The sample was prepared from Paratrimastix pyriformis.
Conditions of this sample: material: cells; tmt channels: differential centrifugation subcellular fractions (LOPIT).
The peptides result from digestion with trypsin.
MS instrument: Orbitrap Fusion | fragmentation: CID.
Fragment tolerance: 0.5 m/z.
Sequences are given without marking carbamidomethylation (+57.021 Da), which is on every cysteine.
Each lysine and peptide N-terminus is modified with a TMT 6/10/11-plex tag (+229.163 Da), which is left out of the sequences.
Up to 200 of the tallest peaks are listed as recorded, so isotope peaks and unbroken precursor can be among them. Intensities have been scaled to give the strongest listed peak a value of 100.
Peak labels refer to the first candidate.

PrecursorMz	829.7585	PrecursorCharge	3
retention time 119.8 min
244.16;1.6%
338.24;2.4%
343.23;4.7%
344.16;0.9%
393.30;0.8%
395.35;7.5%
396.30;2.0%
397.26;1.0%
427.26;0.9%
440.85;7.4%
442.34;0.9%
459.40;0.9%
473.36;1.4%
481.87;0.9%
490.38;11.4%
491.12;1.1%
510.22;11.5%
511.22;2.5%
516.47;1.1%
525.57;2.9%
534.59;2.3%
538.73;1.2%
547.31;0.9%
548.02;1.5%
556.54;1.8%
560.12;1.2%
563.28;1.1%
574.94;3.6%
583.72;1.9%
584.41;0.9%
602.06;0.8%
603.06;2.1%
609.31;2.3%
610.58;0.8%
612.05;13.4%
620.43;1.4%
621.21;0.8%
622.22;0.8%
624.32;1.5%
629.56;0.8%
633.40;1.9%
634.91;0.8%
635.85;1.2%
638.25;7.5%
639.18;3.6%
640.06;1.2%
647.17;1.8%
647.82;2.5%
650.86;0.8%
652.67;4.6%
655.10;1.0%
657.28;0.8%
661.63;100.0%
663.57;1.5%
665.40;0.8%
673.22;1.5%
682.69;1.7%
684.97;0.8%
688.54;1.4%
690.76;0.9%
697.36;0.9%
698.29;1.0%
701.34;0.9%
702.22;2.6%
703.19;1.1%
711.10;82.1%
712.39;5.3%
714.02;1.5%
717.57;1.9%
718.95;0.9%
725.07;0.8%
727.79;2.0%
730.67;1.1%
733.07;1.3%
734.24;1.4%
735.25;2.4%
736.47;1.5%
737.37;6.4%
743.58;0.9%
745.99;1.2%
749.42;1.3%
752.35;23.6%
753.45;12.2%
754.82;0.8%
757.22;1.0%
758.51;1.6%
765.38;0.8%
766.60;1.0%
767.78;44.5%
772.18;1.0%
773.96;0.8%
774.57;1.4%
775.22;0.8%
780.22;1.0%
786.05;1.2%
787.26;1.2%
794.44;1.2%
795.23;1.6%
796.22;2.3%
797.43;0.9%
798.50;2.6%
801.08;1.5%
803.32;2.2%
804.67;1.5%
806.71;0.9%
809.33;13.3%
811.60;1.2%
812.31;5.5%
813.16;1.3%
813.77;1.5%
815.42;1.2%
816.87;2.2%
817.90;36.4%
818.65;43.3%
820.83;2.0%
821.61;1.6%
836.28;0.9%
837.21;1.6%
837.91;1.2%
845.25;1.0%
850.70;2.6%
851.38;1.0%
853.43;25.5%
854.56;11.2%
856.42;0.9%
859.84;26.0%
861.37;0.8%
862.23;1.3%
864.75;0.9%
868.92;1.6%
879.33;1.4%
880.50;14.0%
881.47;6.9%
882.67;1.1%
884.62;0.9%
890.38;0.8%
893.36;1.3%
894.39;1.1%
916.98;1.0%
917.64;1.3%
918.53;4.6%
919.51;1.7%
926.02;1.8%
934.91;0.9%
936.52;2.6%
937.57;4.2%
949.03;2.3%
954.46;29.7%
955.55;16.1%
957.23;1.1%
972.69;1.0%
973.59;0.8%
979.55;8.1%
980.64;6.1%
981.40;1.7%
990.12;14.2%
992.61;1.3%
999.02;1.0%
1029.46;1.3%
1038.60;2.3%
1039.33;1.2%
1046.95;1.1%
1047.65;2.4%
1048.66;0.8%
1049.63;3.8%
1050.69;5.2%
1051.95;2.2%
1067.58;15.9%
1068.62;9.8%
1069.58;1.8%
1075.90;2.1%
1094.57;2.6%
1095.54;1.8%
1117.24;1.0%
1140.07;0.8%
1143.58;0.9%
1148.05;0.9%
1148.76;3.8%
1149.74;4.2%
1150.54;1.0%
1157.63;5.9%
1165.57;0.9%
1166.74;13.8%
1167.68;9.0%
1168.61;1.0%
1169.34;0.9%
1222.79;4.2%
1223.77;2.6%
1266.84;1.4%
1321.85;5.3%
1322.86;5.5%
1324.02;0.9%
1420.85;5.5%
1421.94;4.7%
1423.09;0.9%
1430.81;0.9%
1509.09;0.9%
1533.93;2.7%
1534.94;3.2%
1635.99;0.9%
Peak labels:
- y2, 338.24
- y3, 395.35
- y4, 510.22
- y5, 638.25
- y6, 752.35
- y7, 853.43
- y8, 954.46
- y9, 1067.58
- y10, 1166.74
- b3, 609.31
- b6, 880.50
- b7, 979.55
- b7++, 490.38
- b8, 1094.57
- b9, 1222.79
- b9++, 612.05
- b10, 1321.85
- b10++, 661.63
- b11, 1420.85
- b11++, 711.10
- b12, 1533.93
- b12++, 767.78
- b13++, 817.90
- y8-H2O, 936.52
- y9-H2O, 1049.63
- y10-H2O++, 574.94
- b14-H2O++, 859.84
- y3 13C, 396.30
- y4 13C, 511.22
- y5 13C, 639.18
- y6 13C, 753.45
- y7 13C, 854.56
- b6 13C, 881.47
- y8 13C, 955.55
- y9 13C, 1068.62
- b8 13C, 1095.54
- y10 13C, 1167.68
- b9 13C, 1223.77
- b10 13C, 1322.86
- b11 13C, 1421.94
- b12 13C, 1534.94
ID: YSETGIVDQVVLTTNQDGYR (confident)
Mods: only the fixed ones; Formula: C105[13C]4H172N27[15N]O38; Error: +1.8 ppm; Explained intensity: 65%; Species: Paratrimastix pyriformis; Measured neutral mass: 2486.254 Da; Order taken from the database: Y1-E3, T4-I6, Y19-R20